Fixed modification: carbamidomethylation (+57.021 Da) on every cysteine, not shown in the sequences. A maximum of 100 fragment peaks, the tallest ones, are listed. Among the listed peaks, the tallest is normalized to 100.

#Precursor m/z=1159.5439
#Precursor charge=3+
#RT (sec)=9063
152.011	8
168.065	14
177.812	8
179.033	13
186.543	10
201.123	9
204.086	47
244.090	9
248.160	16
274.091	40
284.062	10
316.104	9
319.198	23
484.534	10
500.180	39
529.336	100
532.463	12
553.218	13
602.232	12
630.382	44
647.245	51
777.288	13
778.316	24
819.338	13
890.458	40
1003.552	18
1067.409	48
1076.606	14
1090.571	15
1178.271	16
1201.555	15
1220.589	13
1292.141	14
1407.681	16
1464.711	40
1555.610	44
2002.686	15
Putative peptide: CIENFEQYMKNDVEVIGTSESLEMTPLATK (90%)
Elemental formula: C149H238N36O53S3
Calculated monoisotopic mass: 3475.6197 Da
Precursor mass error: -2.8 ppm
Matched intensity: 63%
Protein match: EGF-like domain-containing protein (LOC106606371, A0A1S3S0Q1)
Position in protein: 273-302
Species: Salmo salar
Order not fixed by the main ion series: C1-I16, T18-E20, E23-M24, P26-L27, T29-K30
What each peak is: 201.123 = internal SL; 244.090 = internal EN; 248.160 = y2; 319.198 = y3; 500.180 = b4-NH3; 529.336 = y5; 630.382 = y6; 647.245 = b5-NH3; 778.316 = b12-NH3++; 890.458 = y8; 1003.552 = y9; 1067.409 = b8-NH3; 1090.571 = y10; 1407.681 = y13; 1464.711 = y14; 1555.610 = b12-NH3

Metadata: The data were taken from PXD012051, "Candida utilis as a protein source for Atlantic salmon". Sampled organism(s): Salmo salar. Atlantic salmon were fed a fishmeal control diet or diets with soybean meal and/or Candida utilis yeast to study distal intestine responses and plasma proteome changes. Plasma from four fish per diet (fishmeal, soybean meal, soybean meal plus 200 g/kg C. utilis, fishmeal plus 200 g/kg C. utilis) was sampled after 30 days of feeding and analysed by label-free proteomics. The sample: material: blood plasma. The enzyme used for digestion was trypsin. Acquisition instrument: Q Exactive.